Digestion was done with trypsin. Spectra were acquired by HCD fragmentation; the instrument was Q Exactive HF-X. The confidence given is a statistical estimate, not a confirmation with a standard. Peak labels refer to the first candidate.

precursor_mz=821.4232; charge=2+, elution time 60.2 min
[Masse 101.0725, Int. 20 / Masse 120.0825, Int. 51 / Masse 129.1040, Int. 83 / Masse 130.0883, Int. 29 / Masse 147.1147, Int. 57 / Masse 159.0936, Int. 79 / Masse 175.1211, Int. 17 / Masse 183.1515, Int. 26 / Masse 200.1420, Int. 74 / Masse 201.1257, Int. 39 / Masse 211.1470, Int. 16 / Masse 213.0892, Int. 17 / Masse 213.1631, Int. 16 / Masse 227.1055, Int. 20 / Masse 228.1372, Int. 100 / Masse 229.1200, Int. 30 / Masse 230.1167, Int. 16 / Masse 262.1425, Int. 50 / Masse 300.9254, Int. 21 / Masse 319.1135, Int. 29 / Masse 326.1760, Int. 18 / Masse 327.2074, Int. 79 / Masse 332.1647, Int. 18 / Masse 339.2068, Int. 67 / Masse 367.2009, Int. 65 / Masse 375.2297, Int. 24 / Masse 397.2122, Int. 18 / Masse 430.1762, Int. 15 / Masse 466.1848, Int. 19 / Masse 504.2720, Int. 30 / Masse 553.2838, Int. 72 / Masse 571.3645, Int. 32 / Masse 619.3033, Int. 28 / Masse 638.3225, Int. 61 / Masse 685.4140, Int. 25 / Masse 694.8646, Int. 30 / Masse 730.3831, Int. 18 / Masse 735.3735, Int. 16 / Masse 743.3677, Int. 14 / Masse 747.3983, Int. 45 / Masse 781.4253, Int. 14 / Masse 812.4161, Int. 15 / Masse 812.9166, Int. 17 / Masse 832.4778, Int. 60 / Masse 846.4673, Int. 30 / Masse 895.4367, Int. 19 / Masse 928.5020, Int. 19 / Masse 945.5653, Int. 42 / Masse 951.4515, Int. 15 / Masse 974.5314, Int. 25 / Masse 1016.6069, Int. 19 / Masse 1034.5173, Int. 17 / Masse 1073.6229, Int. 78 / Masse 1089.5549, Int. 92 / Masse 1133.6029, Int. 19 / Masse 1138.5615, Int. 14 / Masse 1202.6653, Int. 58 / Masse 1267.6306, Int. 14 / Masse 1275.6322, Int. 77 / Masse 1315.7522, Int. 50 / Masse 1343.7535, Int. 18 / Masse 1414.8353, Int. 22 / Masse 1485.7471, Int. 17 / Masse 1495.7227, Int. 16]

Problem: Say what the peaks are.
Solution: 147.1147 (y1), 262.1425 (y2), 375.2297 (y3), 504.2720 (y4), 619.3033 (y5), 747.3983 (y6), 846.4673 (y7), 974.5314 (y8), 1089.5549 (y9), 1275.6322 (y10), 638.3225 (y10²⁺), 694.8646 (y11²⁺), 730.3831 (y12²⁺), 367.2009 (b4), 553.2838 (b5), 895.4367 (b8), 1138.5615 (b10), 1495.7227 (b13), 129.1040 (y1-H2O), 130.0883 (y1-NH3), 339.2068 (a4), 812.4161 (precursor-H2O²⁺), 430.1762 (internal WDQ), 101.0725 (immonium Q), 159.0936 (immonium W), 812.9166 (precursor-H2O²⁺ M+1)

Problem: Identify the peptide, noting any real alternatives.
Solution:
- [-17.0265]-QAALWDQVKDELDK [very high]
Probably mixed in: NIVLEGAIFNPSLVR [z=2] - 175.1211 (y1), 228.1372 (b2), 327.2074 (b3), 571.3645 (y5), 832.4778 (y7), 945.5653 (y8), 1016.6069 (y9), 1073.6229 (y10), 1202.6653 (y11), 1315.7522 (y12)